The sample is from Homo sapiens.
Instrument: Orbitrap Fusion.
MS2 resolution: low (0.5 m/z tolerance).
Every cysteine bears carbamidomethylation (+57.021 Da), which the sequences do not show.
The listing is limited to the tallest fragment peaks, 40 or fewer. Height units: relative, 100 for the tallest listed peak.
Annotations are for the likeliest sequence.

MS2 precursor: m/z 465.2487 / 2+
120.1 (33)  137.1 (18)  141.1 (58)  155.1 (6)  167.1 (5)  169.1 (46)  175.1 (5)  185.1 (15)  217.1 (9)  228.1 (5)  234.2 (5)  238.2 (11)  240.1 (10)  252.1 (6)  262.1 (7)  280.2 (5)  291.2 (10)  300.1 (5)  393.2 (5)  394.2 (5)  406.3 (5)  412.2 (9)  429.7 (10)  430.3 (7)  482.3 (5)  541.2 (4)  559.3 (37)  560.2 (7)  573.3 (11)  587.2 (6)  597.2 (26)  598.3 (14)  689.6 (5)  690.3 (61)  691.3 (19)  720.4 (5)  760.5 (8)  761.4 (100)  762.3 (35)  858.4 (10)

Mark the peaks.
y1 185.1 | y3 412.2 | y4 559.3 | y5 690.3 | y6 761.4 | y7 858.4 | y7²⁺ 429.7 | b2 169.1 | b3 240.1 | y1-H2O 167.1 | y3-H2O 394.2 | y4-H2O 541.2 | a2 141.1 | Imm-F 120.1 | y4 iso1 560.2 | y5 iso1 691.3 | y6 iso1 762.3

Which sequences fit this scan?
APAMFNIR[+10.0083]
Certainty: confident